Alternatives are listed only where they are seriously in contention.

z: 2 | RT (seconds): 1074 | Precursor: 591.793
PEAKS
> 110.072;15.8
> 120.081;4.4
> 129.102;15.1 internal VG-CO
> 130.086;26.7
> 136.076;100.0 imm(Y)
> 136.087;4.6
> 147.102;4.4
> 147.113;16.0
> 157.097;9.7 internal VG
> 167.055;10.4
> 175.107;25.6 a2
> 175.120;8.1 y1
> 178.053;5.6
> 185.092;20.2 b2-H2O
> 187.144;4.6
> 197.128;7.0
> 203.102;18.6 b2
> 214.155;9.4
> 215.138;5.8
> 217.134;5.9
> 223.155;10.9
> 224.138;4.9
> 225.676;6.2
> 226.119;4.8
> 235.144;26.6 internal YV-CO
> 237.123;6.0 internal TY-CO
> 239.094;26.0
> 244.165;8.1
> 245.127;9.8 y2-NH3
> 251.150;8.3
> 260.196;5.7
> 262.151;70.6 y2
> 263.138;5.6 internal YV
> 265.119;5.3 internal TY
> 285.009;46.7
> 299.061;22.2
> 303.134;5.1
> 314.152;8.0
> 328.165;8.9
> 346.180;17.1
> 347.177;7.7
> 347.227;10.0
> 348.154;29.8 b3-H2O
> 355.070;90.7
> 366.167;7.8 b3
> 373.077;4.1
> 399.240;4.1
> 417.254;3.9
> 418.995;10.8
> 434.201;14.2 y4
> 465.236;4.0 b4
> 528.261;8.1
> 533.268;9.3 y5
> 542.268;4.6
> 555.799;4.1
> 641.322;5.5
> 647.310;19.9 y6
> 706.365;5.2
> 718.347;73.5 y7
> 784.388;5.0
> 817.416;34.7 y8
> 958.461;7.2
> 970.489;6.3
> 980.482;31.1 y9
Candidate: TTYVANVGDSR
Assignment confidence: confident
Modifications: none
Monoisotopic mass: 1181.5677 Da
Share of listed intensity explained: 53%
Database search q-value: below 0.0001
Protein: protein-serine/threonine phosphatase (CHLRE_10g443550v5, A0A2K3DAN5)
Species: Chlamydomonas reinhardtii

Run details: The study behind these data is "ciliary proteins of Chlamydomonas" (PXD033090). Species sampled: Chlamydomonas reinhardtii. Conditions of this sample: strain: 21gr (CC-1690, mt+); genotype: wild type; material: cilia. Proteolysis: trypsin. Data were collected with HCD fragmentation on Q Exactive HF.